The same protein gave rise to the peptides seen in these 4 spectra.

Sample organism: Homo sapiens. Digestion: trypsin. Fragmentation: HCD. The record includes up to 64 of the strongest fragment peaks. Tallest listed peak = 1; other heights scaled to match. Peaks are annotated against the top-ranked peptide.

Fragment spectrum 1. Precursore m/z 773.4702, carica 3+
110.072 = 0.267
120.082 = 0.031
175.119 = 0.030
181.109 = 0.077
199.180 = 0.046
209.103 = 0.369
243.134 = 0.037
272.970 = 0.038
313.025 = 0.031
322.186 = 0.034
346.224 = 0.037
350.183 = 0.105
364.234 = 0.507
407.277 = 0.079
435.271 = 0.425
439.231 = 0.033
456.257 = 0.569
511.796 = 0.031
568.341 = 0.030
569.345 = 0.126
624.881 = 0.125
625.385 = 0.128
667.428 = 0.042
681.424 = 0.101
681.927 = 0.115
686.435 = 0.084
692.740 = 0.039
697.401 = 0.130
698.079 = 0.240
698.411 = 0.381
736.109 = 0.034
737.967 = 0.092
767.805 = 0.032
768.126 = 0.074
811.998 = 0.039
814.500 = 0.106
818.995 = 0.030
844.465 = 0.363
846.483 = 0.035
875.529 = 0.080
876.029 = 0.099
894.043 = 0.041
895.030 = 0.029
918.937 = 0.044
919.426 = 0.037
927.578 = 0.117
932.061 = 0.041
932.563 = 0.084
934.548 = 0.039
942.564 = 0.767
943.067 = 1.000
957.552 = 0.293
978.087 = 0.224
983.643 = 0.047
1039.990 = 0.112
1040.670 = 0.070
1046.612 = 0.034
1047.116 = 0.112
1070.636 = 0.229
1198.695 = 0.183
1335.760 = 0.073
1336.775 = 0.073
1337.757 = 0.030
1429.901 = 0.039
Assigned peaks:
* 175.119 = y1
* 456.257 = y4
* 569.345 = y5
* 697.401 = y6
* 844.465 = y7
* 957.552 = y8
* 1070.636 = y9
* 1198.695 = y10
* 1335.760 = y11
* 894.043 = y15(2+)
* 942.564 = y16(2+)
* 978.087 = y17(2+)
* 1046.612 = y18(2+)
* 698.079 = y18(3+)
* 364.234 = b3
* 435.271 = b4
* 983.643 = b9
* 624.881 = b11(2+)
* 681.424 = b12(2+)
* 737.967 = b13(2+)
* 875.529 = b15(2+)
* 439.231 = y4-NH3
* 346.224 = b3-H2O
* 199.180 = a2
* 407.277 = a4
* 181.109 = internal HA-CO
* 209.103 = internal HA
* 322.186 = internal LHA
* 686.435 = internal PPKLLH
* 110.072 = imm(H)
* 120.082 = imm(F)
* 625.385 = b11(2+) isotope
* 681.927 = b12(2+) isotope
* 698.411 = y18(3+) isotope
* 876.029 = b15(2+) isotope
* 943.067 = y16(2+) isotope
* 1336.775 = y11 isotope
Best hit: LLHAPPKLLHQLIFQIPPSR - 0.99

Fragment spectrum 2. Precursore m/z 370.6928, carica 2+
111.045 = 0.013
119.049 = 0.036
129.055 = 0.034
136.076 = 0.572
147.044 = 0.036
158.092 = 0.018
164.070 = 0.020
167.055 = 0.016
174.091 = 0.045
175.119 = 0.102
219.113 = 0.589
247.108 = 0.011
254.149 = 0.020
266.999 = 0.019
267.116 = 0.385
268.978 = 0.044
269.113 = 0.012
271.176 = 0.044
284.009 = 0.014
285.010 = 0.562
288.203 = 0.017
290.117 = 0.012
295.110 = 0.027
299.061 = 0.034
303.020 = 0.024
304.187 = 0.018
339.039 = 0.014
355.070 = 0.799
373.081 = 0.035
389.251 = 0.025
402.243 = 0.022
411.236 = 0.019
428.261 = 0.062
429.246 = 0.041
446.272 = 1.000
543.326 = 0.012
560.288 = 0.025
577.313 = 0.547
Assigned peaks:
* 175.119 = y1
* 288.203 = y2
* 389.251 = y3
* 446.272 = y4
* 577.313 = y5
* 295.110 = b2
* 158.092 = y1-NH3
* 271.176 = y2-NH3
* 428.261 = y4-H2O
* 429.246 = y4-NH3
* 560.288 = y5-NH3
* 267.116 = a2
* 290.117 = internal MGT
* 136.076 = imm(Y)
Best hit: YMGTLR - 0.99

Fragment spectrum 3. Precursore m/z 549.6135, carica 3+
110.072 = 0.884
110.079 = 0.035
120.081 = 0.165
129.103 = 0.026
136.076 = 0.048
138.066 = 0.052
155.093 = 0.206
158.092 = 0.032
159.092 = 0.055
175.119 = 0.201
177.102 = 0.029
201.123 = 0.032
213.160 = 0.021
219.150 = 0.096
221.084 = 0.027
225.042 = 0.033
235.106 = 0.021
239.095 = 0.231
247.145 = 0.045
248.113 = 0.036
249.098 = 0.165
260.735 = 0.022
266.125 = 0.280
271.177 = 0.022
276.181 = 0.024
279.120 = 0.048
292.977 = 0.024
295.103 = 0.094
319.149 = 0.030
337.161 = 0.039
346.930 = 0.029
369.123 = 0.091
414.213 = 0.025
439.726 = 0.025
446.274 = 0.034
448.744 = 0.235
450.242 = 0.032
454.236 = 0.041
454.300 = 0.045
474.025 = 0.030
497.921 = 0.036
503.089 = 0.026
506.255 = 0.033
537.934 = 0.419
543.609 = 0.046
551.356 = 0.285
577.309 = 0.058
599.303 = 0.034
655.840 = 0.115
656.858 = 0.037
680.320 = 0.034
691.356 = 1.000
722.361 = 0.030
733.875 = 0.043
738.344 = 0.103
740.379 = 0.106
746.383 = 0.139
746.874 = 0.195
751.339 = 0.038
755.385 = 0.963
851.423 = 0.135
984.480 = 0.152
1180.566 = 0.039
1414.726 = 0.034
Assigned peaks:
* 175.119 = y1
* 446.274 = y4
* 577.309 = y5
* 740.379 = y6
* 448.744 = y7(2+)
* 506.255 = y8(2+)
* 599.303 = y9(2+)
* 655.840 = y10(2+)
* 691.356 = y11(2+)
* 755.385 = y12(2+)
* 266.125 = b2
* 337.161 = b3
* 450.242 = b4
* 454.236 = b7(2+)
* 680.320 = b11(2+)
* 158.092 = y1-NH3
* 271.177 = y2-NH3
* 722.361 = y6-H2O
* 1180.566 = y9-NH3
* 746.383 = y12-H2O(2+)
* 746.874 = y12-NH3(2+)
* 248.113 = b2-H2O
* 249.098 = b2-NH3
* 319.149 = b3-H2O
* 543.609 = prec-H2O(3+)
* 110.072 = imm(H)
* 136.076 = imm(Y)
* 159.092 = imm(W)
Best hit: HQALWDRYMGTLR - 0.99

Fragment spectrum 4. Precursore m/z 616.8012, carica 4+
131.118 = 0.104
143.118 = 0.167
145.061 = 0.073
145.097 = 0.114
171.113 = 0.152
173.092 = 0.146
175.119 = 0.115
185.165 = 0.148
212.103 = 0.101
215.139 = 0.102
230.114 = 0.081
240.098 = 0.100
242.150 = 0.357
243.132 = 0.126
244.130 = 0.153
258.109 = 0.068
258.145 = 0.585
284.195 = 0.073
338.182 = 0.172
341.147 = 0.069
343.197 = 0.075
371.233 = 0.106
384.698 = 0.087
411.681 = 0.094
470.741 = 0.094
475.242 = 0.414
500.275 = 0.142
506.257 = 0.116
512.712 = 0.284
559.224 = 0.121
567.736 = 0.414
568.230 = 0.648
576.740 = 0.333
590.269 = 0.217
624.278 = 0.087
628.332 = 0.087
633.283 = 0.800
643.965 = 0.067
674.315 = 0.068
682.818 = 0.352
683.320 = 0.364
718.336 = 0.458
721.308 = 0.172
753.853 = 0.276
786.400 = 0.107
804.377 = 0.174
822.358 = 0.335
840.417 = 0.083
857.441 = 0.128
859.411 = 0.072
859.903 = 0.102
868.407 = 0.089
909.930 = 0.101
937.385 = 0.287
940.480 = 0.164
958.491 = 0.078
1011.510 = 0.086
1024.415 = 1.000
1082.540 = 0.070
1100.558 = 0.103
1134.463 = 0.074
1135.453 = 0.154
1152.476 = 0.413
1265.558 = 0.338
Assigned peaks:
* 175.119 = y1
* 338.182 = y2
* 475.242 = y3
* 590.269 = y4
* 721.308 = y5
* 822.358 = y6
* 411.681 = y6(2+)
* 937.385 = y7
* 1024.415 = y8
* 512.712 = y8(2+)
* 1152.476 = y9
* 576.740 = y9(2+)
* 1265.558 = y10
* 633.283 = y10(2+)
* 682.818 = y11(2+)
* 718.336 = y12(2+)
* 753.853 = y13(2+)
* 804.377 = y14(2+)
* 868.407 = y16(2+)
* 145.061 = b2
* 258.145 = b3
* 371.233 = b4
* 500.275 = b5
* 628.332 = b6
* 786.400 = b8
* 857.441 = b9
* 958.491 = b10
* 1100.558 = b12
* 1134.463 = y9-H2O
* 1135.453 = y9-NH3
* 567.736 = y9-H2O(2+)
* 568.230 = y9-NH3(2+)
* 624.278 = y10-H2O(2+)
* 859.903 = y16-NH3(2+)
* 909.930 = y17-H2O(2+)
* 840.417 = b9-NH3
* 940.480 = b10-H2O
* 1011.510 = b11-H2O
* 1082.540 = b12-H2O
* 143.118 = internal GI-CO
* 145.097 = internal AT-CO
* 171.113 = internal GI
* 173.092 = internal AT
* 212.103 = internal QT-H2O
* 215.139 = internal LE-CO
* 230.114 = internal QT
* 240.098 = internal EQ-H2O
* 242.150 = internal LQ
* 243.132 = internal LE
* 244.130 = internal ATA
* 258.109 = internal EQ
* 284.195 = internal GIL
* 343.197 = internal TAAV
* 683.320 = y11(2+) isotope
Best hit: SGILEQTGATAAVLQSDTMDHYR - 0.99

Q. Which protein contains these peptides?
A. Acidic fibroblast growth factor intracellular-binding protein (FIBP, O43427).

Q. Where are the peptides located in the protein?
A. SGILEQTGATAAVLQSDTMDHYR (39-61), LLHAPPKLLHQLIFQIPPSR (69-88), HQALWDRYMGTLR (343-355), YMGTLR (350-355).

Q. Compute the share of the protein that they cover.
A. 56 of 364 residues, which is 15%.